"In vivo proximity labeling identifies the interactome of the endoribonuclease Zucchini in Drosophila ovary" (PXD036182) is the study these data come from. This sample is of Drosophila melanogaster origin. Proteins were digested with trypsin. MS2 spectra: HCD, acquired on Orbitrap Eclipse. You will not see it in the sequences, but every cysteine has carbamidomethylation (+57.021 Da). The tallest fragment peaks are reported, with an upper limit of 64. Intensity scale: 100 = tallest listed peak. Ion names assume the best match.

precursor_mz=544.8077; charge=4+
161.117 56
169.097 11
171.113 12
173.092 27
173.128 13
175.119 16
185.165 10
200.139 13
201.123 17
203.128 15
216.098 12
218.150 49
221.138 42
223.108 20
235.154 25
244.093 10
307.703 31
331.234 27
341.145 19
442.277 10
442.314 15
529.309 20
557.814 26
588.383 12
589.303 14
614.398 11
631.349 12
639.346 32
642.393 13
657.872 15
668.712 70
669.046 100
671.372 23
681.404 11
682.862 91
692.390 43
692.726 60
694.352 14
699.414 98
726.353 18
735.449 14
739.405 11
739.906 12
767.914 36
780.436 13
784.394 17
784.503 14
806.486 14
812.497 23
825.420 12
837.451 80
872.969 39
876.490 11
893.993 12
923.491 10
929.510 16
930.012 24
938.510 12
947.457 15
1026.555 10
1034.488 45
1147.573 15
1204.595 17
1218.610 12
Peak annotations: 218.150 [y2 +AK], 331.234 [y3 +I], 671.372 [y6 +PQD], 557.814 [y10 2+], 639.346 [y11 2+ +Y], 682.862 [y12 2+ +S], 739.405 [y13 2+ +L], 767.914 [y14 2+ +G], 668.712 [y18 3+], 692.390 [y19 3+ +A], 173.092 [b2 +TA], 442.277 [b4 +IR], 529.309 [b5 +S], 642.393 [b6 +I], 699.414 [b7 +G], 812.497 [b8 +L], 923.491 [b17 2+], 200.139 [y2-H2O], 201.123 [y2-NH3], 681.404 [b7-H2O], 614.398 [a6], 784.503 [a8], 341.145 [int PQD], 669.046 [y18 3+ iso1], 692.726 [y19 3+ iso1], 739.906 [y13 2+ iso1]
Top candidate: TAIRSIGLSYSRISPQDIAK
Estimated probability: 0.99
Not ruled out: none found
Backbone bonds with an ion: 12 of 19